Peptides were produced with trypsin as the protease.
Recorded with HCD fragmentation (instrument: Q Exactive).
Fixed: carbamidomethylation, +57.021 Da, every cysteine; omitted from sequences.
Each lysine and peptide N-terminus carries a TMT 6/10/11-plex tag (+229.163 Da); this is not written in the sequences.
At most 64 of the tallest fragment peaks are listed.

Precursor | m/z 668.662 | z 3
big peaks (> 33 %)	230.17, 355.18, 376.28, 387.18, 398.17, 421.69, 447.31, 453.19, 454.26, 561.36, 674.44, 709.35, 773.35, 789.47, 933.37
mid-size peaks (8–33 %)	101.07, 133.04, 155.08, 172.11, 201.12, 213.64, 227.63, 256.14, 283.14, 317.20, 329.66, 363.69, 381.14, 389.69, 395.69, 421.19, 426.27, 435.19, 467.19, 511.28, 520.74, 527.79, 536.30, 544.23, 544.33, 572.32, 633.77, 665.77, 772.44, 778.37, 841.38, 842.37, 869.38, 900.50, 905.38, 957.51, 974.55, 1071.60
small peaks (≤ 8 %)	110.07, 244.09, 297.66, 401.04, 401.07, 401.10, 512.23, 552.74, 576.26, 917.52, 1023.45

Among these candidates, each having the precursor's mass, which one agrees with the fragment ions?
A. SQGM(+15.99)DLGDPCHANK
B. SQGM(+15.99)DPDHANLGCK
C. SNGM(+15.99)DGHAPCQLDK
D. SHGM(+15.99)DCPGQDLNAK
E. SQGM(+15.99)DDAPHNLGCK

D, SHGM(+15.99)DCPGQDLNAK.

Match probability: 0.99
Assignments: 376.28 [y1]; 447.31 [y2]; 561.36 [y3]; 674.44 [y4]; 789.47 [y5]; 917.52 [y6]; 974.55 [y7]; 1071.60 [y8]; 536.30 [y8^2]; 317.20 [b1]; 454.26 [b2]; 227.63 [b2^2]; 511.28 [b3]; 256.14 [b3^2]; 329.66 [b4^2]; 773.35 [b5]; 387.18 [b5^2]; 933.37 [b6]; 467.19 [b6^2]; 544.23 [b8^2]; 665.77 [b10^2]; 544.33 [y3-17]; 772.44 [y5-17]; 900.50 [y6-17]; 957.51 [y7-17]; 527.79 [y8-17^2]; 709.35 [b5-64]; 869.38 [b6-64]; 1023.45 [b8-64]; 426.27 [a2]; 905.38 [a6]; 155.08 [int PG]; 244.09 [int QD]; 283.14 [int PGQ]; 398.17 [int PGQD]; 101.07 [immonium Q]; 110.07 [immonium H]; 133.04 [immonium C(cam)]; 230.17 [intact tag]